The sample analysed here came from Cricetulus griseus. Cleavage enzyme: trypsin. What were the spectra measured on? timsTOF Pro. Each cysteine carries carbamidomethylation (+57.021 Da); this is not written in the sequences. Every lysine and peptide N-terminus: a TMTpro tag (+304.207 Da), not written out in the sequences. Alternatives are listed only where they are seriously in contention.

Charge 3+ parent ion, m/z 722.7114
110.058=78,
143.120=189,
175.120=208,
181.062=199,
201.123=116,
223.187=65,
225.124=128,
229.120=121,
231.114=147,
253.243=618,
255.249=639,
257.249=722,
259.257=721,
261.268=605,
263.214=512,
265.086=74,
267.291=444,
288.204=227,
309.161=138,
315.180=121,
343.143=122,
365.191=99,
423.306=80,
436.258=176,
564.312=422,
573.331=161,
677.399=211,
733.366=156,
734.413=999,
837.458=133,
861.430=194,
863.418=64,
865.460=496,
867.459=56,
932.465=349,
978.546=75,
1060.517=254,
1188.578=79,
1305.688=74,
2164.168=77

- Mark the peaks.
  [(175.120, "y(1)"), (288.204, "y(2)"), (436.258, "b(1)"), (564.312, "b(2)"), (573.331, "y(5)"), (677.399, "b(3)"), (733.366, "y(6)"), (734.413, "b(4)"), (861.430, "y(7)"), (865.460, "b(5)"), (932.465, "y(8)"), (978.546, "b(6)"), (1060.517, "y(9)"), (1188.578, "y(10)"), (1305.688, "b(9)")]

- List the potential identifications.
  MQLGMLQQAQCGLDLR
ID confidence: very strong
Not ruled out: none in contention

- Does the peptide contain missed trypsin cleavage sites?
  No missed sites.